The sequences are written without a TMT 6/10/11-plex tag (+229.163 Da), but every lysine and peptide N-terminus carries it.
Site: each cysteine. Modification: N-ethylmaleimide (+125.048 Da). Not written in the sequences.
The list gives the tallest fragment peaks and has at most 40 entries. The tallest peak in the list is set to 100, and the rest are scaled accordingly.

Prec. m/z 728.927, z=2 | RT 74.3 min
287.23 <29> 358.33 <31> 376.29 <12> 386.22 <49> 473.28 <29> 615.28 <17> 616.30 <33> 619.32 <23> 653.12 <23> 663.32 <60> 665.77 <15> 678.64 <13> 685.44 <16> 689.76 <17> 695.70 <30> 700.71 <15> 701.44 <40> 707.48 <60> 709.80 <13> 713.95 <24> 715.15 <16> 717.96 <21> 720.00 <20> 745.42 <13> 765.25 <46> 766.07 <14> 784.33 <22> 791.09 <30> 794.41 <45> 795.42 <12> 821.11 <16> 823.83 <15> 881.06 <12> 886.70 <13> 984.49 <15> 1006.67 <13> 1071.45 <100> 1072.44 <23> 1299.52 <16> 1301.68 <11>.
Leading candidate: GVPPVDIVFER (0.90)
Mods: only the fixed ones | Chemical formula: C65[13C]4H110N15[15N]O18 | Bonds covered: 4 of 10 | Protein match: General transcription factor 3C polypeptide 1 (Gtf3c1, Q8K284) | Species: Mus musculus | Precursor neutral mass: 1455.839 Da
Peak assignments: 287.23: b(1) | 358.33: a(2) | 386.22: b(2) | 663.32: y(5) | 720.00: precursor-H2O++ | 794.41: b(6) | 795.42: b(6) isotope | 1006.67: b(8) | 1071.45: y(9) | 1072.44: y(9) isotope

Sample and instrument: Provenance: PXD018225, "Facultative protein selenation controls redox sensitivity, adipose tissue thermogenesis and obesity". This sample is of Mus musculus origin. The peptides come from proteins digested with trypsin. The instrument was LTQ Orbitrap Velos, and the fragmentation method was CID. Fragment masses are of low resolution, good to about 0.5 m/z.